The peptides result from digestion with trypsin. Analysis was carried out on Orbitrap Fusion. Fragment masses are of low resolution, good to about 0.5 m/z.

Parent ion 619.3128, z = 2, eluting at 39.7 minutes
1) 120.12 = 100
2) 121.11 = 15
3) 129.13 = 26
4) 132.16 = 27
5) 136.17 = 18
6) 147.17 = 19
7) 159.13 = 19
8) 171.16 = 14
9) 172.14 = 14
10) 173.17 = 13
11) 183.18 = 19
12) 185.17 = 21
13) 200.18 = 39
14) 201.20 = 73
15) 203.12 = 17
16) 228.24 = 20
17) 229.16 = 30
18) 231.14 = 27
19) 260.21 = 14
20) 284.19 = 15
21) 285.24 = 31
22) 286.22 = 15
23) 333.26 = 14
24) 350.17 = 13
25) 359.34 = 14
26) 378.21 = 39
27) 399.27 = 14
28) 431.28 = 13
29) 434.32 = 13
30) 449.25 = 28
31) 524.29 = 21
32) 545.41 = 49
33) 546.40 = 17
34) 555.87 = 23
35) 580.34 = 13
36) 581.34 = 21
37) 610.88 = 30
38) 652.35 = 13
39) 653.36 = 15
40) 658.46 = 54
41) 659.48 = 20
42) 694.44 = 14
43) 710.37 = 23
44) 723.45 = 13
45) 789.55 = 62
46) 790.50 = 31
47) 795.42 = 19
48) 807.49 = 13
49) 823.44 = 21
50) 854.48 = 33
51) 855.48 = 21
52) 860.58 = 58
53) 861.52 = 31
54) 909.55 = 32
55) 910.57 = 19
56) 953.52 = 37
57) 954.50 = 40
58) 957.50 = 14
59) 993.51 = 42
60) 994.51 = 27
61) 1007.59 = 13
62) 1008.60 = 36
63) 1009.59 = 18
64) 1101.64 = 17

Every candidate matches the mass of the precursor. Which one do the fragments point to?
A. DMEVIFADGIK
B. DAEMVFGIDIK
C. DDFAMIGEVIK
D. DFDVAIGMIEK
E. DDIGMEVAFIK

C
How many b and y ions does each candidate match? 3 for A, 4 for B, 12 for C, 3 for D and 4 for E.

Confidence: 99%
Fragment matches:
120.12  Imm-F
129.13  y1-18
147.17  y1
203.12  a2
231.14  b2
260.21  y2
350.17  a3
359.34  y3
378.21  b3
449.25  b4
545.41  y5
546.40  y5 M+1
580.34  b5
658.46  y6
659.48  y6 M+1
789.55  y7
790.50  y7 M+1
860.58  y8
861.52  y8 M+1
1007.59  y9